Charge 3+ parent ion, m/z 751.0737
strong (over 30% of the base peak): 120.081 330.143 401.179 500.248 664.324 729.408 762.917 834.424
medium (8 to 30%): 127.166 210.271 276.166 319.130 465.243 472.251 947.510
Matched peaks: 276.166 (y2), 664.324 (y6), 834.424 (y8), 947.510 (y9), 762.917 (y15++), 330.143 (b3), 401.179 (b4), 500.248 (b5), 472.251 (a5), 465.243 (internal PPQAA), 120.081 (imm F)
Potential peptides:
* [Gln->pyro-Glu]-QFAAVINPPQAAILAVGTTETR (prob. 90%)
Chemical formula: C101H163N27O31
Error: -0.7 ppm
Explained intensity: 86%
Cleavages seen: 8 of 21
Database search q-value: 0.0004
Protein's organism: Dictyostelium discoideum
Neutral mass: 2250.199 Da
Residues whose order the peaks leave open: Q1-A3, I6-N7, P8-I13, A15-V16, G17-E20, T21-R22

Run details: Species in the dataset: Dictyostelium discoideum and Salmonella enterica subsp. enterica serovar Typhimurium str. 14028S. Sample conditions: fraction: gel slice 3. The digest was prepared with trypsin. Fragmentation was carried out by HCD, with Q Exactive as the instrument.